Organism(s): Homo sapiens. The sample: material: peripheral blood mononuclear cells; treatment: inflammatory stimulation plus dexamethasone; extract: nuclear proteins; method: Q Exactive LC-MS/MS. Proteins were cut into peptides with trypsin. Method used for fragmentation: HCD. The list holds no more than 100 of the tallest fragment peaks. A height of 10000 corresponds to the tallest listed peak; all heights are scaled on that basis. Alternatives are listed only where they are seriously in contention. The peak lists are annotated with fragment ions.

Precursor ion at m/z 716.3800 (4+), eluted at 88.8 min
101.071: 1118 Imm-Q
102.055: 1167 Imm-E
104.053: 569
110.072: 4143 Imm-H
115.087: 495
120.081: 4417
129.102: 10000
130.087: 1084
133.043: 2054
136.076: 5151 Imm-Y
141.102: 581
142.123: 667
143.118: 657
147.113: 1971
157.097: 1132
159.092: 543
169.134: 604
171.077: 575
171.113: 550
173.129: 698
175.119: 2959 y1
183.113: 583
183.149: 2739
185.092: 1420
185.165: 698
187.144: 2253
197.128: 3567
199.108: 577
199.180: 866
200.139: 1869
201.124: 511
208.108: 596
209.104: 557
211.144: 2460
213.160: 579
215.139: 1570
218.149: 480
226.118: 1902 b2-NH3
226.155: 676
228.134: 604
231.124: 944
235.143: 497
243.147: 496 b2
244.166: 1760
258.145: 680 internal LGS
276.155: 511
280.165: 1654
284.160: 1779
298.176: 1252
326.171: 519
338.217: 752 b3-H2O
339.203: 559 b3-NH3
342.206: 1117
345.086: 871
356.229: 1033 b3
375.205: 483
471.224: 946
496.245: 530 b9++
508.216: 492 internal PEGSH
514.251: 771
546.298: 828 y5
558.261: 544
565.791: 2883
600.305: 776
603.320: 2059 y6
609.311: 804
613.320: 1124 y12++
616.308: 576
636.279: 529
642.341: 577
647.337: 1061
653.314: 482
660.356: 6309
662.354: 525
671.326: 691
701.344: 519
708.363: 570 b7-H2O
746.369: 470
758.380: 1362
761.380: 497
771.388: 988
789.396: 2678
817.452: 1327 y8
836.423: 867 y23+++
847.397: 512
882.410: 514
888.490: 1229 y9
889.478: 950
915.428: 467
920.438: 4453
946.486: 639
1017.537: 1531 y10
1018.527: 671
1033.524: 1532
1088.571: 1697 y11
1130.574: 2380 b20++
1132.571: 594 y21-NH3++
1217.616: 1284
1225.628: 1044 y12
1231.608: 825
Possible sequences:
* KNIPEGSHQYELLKHAEATLGSGNLR (fairly high)
Modifications: none
Theoretical neutral mass: 2861.4784 Da
Mass error: +4.4 ppm
Intensity explained: 27%
Bond coverage: 11 of 25
Observed mass: 2861.491 Da
Order not shown by the fragments: K1-N2, P4-Q9, Y10-K14, T19-L20, S22-L25